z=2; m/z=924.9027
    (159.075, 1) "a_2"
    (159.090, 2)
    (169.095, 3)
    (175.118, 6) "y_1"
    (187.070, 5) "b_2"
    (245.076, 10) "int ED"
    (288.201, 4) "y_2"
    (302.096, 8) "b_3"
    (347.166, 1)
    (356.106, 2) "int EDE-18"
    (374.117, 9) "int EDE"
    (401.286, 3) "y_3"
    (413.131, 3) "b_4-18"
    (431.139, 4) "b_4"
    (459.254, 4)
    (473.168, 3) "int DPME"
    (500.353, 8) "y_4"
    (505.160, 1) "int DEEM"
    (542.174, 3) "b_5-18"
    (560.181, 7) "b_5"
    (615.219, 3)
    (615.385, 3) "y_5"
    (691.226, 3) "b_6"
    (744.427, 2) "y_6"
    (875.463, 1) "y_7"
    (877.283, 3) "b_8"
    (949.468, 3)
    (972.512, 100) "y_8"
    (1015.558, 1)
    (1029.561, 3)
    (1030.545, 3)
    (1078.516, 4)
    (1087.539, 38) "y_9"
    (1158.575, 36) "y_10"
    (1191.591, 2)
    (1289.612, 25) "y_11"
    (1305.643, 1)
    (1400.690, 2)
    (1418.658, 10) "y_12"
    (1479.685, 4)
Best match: GEDEEMADPMEDVIIR
Chance of being right: 0.99
Close rivals: -
Precursor mass error: -0.5 ppm; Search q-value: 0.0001; Source protein: RRP12-like protein (RRP12, Q5JTH9); Residues: 1173-1188; Observed mass: 1847.791 Da

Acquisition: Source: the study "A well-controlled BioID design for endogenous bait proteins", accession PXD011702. The sample material stems from Homo sapiens. Conditions of this sample: strain: HCT116; material: cells; treatment: doxorubicin and biotin; dose: doxorubicin 1 µM; biotin 50 µM; time: 24 h; medium: McCoy's 5A with dialyzed FBS; extract: streptavidin enrichment of biotinylated proteins. Proteins were cut into peptides with trypsin. Instrument: Q Exactive. Processing: isotope clusters collapsed and converted to charge 1; other peaks left as measured.